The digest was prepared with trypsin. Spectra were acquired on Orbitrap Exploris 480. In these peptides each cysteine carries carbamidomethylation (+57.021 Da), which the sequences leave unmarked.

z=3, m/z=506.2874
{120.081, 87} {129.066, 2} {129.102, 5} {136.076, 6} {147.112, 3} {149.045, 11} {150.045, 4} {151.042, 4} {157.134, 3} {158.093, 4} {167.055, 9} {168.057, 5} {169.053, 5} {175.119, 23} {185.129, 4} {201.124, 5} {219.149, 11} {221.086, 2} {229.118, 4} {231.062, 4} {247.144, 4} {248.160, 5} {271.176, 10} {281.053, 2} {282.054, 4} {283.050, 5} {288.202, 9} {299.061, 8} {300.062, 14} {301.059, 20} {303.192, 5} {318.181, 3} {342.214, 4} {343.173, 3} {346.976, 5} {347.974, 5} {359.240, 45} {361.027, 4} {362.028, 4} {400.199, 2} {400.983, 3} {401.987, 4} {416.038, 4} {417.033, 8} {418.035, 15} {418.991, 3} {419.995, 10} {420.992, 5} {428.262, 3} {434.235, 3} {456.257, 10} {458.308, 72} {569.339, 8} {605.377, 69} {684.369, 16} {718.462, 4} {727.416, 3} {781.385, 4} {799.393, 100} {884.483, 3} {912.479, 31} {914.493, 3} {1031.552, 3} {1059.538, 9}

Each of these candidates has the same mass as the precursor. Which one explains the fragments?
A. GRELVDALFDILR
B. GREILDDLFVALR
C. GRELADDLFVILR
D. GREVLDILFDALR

Candidate B, GREILDDLFVALR. Matched ions (b and y): 4 for A, 15 for B, 4 for C and 4 for D.

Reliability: firm
Ion assignments:
799.393  b7
120.081  F immonium
458.308  y4
605.377  y5
359.240  y3
912.479  b8
175.119  y1
684.369  b6
219.149  FV-CO internal
456.257  b4
271.176  y2-NH3
288.202  y2
1059.538  b9
569.339  b5
201.124  LD-CO internal
303.192  y5^2
718.462  y6
342.214  y3-NH3
231.062  DD internal
247.144  FV internal
781.385  b7-H2O
158.093  y1-NH3
185.129  AL internal
229.118  LD internal
157.134  AL-CO internal
318.181  FVA internal
343.173  b3
884.483  a8
428.262  a4
1031.552  a9
400.199  b7^2